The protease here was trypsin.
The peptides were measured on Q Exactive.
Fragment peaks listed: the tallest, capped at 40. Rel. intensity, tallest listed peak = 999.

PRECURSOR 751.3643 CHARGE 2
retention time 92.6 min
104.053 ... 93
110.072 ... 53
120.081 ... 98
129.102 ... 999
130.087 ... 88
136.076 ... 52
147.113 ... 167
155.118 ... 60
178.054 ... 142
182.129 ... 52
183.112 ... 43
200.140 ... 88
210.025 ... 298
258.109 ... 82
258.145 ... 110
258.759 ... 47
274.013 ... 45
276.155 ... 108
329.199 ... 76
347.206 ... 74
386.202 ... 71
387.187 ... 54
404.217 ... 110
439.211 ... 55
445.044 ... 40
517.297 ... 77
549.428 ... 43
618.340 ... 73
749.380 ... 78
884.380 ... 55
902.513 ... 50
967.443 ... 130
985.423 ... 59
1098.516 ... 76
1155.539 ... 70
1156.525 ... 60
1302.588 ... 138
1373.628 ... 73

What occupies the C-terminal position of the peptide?
Lysine, written K.

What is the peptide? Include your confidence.
KAFGMSMMTIQEK
Est. probability: 99%

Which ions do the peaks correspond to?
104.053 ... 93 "imm. M"
110.072 ... 53 "none"
120.081 ... 98 "imm. F"
129.102 ... 999 "y1-H2O"
130.087 ... 88 "y1-NH3"
136.076 ... 52 "none"
147.113 ... 167 "y1"
155.118 ... 60 "none"
178.054 ... 142 "none"
182.129 ... 52 "b2-H2O"
183.112 ... 43 "b2-NH3"
200.140 ... 88 "b2"
210.025 ... 298 "none"
258.109 ... 82 "int QE"
258.145 ... 110 "y2-H2O"
258.759 ... 47 "none"
274.013 ... 45 "none"
276.155 ... 108 "y2"
329.199 ... 76 "b3-H2O"
347.206 ... 74 "b3"
386.202 ... 71 "y3-H2O"
387.187 ... 54 "y3-NH3"
404.217 ... 110 "y3"
439.211 ... 55 "none"
445.044 ... 40 "none"
517.297 ... 77 "y4"
549.428 ... 43 "none"
618.340 ... 73 "y5"
749.380 ... 78 "y6"
884.380 ... 55 "b8"
902.513 ... 50 "none"
967.443 ... 130 "y8"
985.423 ... 59 "b9"
1098.516 ... 76 "b10"
1155.539 ... 70 "none"
1156.525 ... 60 "none"
1302.588 ... 138 "y11"
1373.628 ... 73 "y12"